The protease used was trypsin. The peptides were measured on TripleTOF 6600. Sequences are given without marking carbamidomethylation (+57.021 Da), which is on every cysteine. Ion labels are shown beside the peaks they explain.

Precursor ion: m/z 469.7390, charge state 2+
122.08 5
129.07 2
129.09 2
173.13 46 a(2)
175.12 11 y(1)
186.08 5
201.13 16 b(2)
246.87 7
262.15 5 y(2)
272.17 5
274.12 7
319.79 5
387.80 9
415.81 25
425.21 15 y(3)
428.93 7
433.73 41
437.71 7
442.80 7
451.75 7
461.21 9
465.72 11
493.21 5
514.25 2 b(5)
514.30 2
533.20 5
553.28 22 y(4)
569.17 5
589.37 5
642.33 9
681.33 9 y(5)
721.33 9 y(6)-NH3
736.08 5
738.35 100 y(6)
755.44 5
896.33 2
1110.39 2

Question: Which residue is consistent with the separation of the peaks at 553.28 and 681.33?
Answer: The difference is 128.05, which corresponds to glutamine (Q), residue mass 128.06.

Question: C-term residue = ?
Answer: Arginine, i.e. R.

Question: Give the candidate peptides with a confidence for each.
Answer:
1. SLGQQYSR (99%)

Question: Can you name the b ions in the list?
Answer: b2 and b5.

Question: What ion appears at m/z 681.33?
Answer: m/z 681.33 corresponds to y(5), i.e. the last 5 residues (QQYSR), charge 1+.

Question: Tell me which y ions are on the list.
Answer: y1, y2, y3, y4, y5 and y6.